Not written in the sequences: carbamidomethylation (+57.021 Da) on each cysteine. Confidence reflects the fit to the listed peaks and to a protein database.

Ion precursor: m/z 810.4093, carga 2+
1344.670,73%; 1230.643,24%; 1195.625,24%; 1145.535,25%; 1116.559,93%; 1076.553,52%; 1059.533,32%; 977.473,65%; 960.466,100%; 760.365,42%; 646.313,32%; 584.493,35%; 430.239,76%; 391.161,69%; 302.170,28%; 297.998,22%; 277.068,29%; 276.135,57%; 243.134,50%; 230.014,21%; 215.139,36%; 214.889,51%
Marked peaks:
430.239	y4
646.313	y6
760.365	y7
960.466	y8
1059.533	y9
1116.559	y10
1344.670	y12
276.135	b2
391.161	b3
Plausible peptides:
* FQDLGVK(lac)NSEPSAR: moderate, 75%
Measured neutral mass: 1618.804 Da

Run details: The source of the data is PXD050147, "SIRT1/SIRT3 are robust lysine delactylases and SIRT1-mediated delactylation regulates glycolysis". Sample origin: Homo sapiens. The sample: strain: HepG2; material: cells; health: hepatoblastoma; genotype: SIRT1 knockout; extract: lysine lactylation peptide enrichment (pan anti-Kla). The digesting enzyme was trypsin. Spectra from Q Exactive HF, fragmentation method HCD.